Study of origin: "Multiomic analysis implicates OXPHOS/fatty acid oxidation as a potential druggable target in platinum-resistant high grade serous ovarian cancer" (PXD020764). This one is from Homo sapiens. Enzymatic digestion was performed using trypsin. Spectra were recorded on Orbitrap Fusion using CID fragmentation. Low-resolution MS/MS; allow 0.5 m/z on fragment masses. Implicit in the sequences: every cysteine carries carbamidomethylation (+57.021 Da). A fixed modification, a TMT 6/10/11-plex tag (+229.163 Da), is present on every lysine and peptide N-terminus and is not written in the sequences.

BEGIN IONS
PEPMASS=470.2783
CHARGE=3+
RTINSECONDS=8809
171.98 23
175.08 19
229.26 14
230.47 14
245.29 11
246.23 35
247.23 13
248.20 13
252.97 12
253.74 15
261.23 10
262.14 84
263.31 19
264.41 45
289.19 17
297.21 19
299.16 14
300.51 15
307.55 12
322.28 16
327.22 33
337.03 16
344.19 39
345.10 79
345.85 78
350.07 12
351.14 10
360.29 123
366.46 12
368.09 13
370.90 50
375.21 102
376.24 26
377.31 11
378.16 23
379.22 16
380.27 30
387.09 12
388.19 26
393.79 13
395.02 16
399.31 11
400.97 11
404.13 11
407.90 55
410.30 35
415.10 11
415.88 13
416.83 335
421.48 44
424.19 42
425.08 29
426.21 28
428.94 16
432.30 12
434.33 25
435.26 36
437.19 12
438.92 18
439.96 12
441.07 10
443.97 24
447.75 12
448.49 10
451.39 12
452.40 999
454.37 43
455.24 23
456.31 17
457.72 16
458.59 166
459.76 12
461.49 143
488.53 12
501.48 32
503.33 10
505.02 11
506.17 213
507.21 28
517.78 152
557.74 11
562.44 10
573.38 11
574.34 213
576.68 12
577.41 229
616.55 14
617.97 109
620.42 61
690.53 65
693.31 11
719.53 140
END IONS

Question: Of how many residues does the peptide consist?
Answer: Length: 11 residues.

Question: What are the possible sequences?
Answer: {"TAAFVLAMLSR": "99%"}

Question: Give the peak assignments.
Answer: 262.14 (y2), 375.21 (y3), 506.17 (y4), 577.41 (y5), 690.53 (y6), 345.85 (y6++), 620.42 (b4), 719.53 (b5), 360.29 (b5++), 416.83 (b6++), 452.40 (b7++), 517.78 (b8++), 574.34 (b9++), 617.97 (b10++), 376.24 (y3 iso1), 507.21 (y4 iso1)

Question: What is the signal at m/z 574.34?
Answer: It is b9++ at m/z 574.34: the first 9 residues (TAAFVLAML), charge 2+.

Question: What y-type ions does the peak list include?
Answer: y2, y3, y4, y5 and y6.

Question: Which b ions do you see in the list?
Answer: b4, b5, b6, b7, b8, b9 and b10.